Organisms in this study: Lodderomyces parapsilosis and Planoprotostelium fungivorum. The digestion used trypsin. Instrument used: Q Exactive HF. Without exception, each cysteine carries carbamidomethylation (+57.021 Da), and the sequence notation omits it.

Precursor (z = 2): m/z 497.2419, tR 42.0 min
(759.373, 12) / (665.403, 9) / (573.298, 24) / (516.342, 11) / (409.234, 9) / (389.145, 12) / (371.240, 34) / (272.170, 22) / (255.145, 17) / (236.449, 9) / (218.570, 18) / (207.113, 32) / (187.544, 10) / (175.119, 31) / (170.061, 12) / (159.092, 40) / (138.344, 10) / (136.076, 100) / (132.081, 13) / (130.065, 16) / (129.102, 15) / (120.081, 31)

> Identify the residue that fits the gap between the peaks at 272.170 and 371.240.
The interval measures 99.070 and matches valine (V), residue mass 99.068.

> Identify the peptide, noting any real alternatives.
YAWSDVPR
Reliability: high, 99%
Lower-ranked matches: none

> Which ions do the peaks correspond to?
immonium Y = 136.076, immonium W = 159.092, y1 = 175.119, a2 = 207.113, y2-17 = 255.145, y2 = 272.170, y3 = 371.240, int WSD = 389.145, y5 = 573.298, y6 = 759.373

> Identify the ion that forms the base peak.
At m/z 136.076: immonium Y, corresponding to the immonium ion of tyrosine.

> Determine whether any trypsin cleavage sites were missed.
No missed sites.

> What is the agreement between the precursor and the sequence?
The theoretical m/z is 497.2431, which gives an error of -2.3 ppm.

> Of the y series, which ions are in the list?
y1, y2, y3, y5 and y6.